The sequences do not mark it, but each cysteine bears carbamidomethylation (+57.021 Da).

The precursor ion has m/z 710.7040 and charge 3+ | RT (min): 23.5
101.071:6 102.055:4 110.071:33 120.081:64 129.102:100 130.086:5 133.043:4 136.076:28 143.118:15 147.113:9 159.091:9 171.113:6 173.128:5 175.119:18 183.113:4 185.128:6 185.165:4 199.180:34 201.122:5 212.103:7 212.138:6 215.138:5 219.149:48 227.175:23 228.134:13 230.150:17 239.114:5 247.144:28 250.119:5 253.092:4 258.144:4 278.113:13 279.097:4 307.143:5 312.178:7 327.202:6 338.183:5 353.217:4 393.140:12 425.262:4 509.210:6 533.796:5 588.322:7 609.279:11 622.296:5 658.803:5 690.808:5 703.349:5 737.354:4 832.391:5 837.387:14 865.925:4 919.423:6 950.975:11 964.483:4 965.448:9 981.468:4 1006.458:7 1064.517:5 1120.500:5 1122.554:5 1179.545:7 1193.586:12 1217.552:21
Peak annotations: 175.119 -> y1, 509.210 -> y4, 622.296 -> y5, 837.387 -> y7, 965.448 -> y8, 1064.517 -> y9, 1179.545 -> y10, 658.803 -> y11++, 865.925 -> y15++, 950.975 -> y17++, 230.150 -> b2, 533.796 -> b10++, 212.138 -> b2-H2O, 101.071 -> immonium Q, 110.071 -> immonium H
Possible peptides:
1. TKGLSILTHDVQSQLNM(diox)GR (85%)
2. anything else (15%)
Molecular formula: C88H152N28O31S
Monoisotopic mass: 2129.0899 Da
Precursor mass error: +0.1 ppm
Backbone bonds with an ion: 10 of 18
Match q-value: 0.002
Source protein: Talin rod domain-containing protein 1 (TLNRD1, Q9H1K6)
Order taken from the database: T1-K2, G3-L4, S5-T8, S13-Q14, N16-G18

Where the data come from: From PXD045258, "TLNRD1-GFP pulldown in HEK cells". Sample species: Homo sapiens. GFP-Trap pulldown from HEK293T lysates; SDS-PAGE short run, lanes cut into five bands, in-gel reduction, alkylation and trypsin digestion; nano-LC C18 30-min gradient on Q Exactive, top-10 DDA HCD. The sample: strain: HEK293T; material: cell lysate; genotype: transient expression of GFP-TLNRD1; treatment: GFP-TLNRD1 bait; medium: DMEM with 10% fetal bovine serum; extract: GFP-Trap pulldown. The proteins underwent trypsin digestion. Measured on Orbitrap Fusion Lumos (HCD).